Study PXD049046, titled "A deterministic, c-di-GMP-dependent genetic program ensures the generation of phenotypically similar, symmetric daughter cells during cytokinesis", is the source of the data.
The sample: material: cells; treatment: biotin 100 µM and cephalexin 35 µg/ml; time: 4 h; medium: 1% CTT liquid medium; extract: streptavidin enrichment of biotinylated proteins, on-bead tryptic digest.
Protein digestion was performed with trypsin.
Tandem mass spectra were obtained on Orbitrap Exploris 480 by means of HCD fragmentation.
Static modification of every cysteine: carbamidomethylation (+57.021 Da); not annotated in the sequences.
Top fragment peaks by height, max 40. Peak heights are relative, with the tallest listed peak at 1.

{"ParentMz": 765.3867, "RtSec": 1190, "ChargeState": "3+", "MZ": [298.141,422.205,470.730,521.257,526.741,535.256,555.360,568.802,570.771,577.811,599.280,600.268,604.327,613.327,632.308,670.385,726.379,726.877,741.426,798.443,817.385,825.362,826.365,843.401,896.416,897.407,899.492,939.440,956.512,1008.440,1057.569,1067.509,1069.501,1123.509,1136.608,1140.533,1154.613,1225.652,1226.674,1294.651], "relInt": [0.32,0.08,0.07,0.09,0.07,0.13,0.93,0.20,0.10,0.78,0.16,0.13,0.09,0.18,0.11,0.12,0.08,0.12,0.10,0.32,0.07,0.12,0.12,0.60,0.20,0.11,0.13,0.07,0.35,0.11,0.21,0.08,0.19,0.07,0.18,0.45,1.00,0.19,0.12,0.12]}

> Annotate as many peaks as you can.
y5 (555.360) | y6 (670.385) | y7 (741.426) | y8 (798.443) | y9 (899.492) | y10 (956.512) | y11 (1057.569) | y12 (1154.613) | y12 2+ (577.811) | y13 (1225.652) | y13 2+ (613.327) | y15 2+ (726.379) | b6 (632.308) | b8 (843.401) | b8 2+ (422.205) | b9 2+ (470.730) | b10 (1069.501) | b10 2+ (535.256) | b11 (1140.533) | b11 2+ (570.771) | y12-H2O (1136.608) | y12-H2O 2+ (568.802) | y13-H2O 2+ (604.327) | b8-NH3 (826.365) | b10-NH3 2+ (526.741) | b11-NH3 (1123.509) | int(PEA) (298.141) | y15 2+ iso1 (726.877)

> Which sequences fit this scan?
- MIKGDSPNPEAPTGTGADPLIGR | 0.99

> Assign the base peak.
That peak, m/z 1154.613, is y12: the last 12 residues (PTGTGADPLIGR), charge 1+.

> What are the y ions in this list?
y5, y6, y7, y8, y9, y10, y11, y12, y13 and y15.